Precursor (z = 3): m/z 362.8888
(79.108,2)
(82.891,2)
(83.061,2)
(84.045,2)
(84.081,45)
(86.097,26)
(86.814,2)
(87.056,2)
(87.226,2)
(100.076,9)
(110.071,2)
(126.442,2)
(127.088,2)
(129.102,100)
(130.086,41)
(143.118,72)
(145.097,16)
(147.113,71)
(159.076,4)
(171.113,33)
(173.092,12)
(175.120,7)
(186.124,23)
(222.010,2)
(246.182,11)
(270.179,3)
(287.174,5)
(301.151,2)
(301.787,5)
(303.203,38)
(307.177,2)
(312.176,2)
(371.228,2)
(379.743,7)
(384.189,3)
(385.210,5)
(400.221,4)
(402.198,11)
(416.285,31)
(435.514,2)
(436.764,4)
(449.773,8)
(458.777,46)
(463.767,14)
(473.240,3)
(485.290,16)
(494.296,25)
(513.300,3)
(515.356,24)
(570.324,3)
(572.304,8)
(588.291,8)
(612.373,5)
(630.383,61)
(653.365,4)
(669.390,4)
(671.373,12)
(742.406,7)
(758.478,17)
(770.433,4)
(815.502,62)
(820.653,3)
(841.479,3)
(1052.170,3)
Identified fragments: 147.11 = y1 +K, 246.18 = y2 +V, 303.20 = y3 +G, 416.29 = y4 +L, 515.36 = y5 +V, 630.38 = y6 +D, 758.48 = y7 +K, 379.74 = y7^2, 815.50 = y8 +G, 458.78 = y9^2 +T, 494.30 = y10^2 +A, 171.11 = b2 +VA, 572.30 = b6, 671.37 = b7 +V, 841.48 = b9 +LG, 129.10 = y1-H2O, 130.09 = y1-NH3, 612.37 = y6-H2O, 371.23 = y7-NH3^2, 449.77 = y9-H2O^2, 485.29 = y10-H2O^2, 653.37 = b7-H2O, 143.12 = a2, 145.10 = AT-CO internal, 159.08 = TG internal, 173.09 = AT internal, 186.12 = GK internal, 270.18 = VLG internal, 287.17 = TGK internal, 301.15 = GKD internal, 385.21 = DVLG internal, 400.22 = GKDV internal, 402.20 = TGKD internal, 84.08 = imm. K-NH3, 86.10 = imm. L/I
Ranked matches:
- VATGKDVLGVK [99%]
Modifications: none | Formula: C48H87N13O15 | Precursor mass error: +0.1 ppm | Matched intensity: 89% | Bonds covered: 10 of 10 | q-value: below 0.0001 | From protein: Clustered mitochondria protein homolog (CLU1, A0A8S8ZTN5) | Neutral mass: 1085.645 Da | Order taken from the database: none

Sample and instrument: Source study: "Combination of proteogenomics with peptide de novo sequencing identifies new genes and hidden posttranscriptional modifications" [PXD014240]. The sample material stems from Sordaria macrospora. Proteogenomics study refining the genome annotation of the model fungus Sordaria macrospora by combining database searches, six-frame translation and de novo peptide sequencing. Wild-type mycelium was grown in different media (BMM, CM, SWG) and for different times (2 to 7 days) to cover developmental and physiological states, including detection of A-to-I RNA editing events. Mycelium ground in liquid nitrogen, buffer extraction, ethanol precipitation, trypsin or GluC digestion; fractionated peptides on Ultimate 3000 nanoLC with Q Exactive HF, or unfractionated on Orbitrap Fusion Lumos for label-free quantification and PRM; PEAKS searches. Recorded for this sample: strain: R19027 (wild type); genotype: wild type; genome: PRJNA391581; material: mycelium; time: 7 days; medium: BMM liquid medium; method: trypsin digestion, pH 8. The protein sample was treated with trypsin for digestion.